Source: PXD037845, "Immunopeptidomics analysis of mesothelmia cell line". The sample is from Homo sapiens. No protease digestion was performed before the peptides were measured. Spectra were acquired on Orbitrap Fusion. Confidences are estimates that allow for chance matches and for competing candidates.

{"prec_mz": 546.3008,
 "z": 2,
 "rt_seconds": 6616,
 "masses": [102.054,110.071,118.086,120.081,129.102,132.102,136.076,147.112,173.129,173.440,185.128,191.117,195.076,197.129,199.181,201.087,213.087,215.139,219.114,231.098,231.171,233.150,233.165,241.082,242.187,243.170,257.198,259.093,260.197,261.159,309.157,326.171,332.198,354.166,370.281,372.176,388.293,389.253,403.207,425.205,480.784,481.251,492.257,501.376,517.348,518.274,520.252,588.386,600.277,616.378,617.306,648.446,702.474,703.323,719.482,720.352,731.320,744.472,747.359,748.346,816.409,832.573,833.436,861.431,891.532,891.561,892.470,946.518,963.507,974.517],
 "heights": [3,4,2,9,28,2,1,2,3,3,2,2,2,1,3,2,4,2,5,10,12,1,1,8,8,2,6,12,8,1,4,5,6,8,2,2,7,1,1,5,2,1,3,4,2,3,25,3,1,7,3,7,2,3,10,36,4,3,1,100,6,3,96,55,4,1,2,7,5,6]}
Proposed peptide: RESFPMILV (99%)
Modifications: none; Error: +2.3 ppm; Bond coverage: 5 of 8; Protein: Ras-related protein M-Ras (MRAS, O14807); Organism: Homo sapiens; Measured neutral mass: 1090.587 Da; Stretches of unproven order: R1-F4
Identified fragments: 118.086: y1 | 231.171: y2 | 520.252: b4 | 617.306: b5 | 309.157: b5^2 | 748.346: b6 | 861.431: b7 | 974.517: b8 | 600.277: b5-NH3 | 731.320: b6-NH3 | 492.257: a4 | 720.352: a6 | 833.436: a7 | 946.518: a8 | 102.054: immonium E | 120.081: immonium F
Likely co-fragmented peptide: EEIAFLKKL (2+, m/z 545.83): 132.102: y1 | 259.093: b2 | 260.197: y2 | 372.176: b3 | 388.293: y3 | 501.376: y4 | 648.446: y5 | 719.482: y6 | 832.573: y7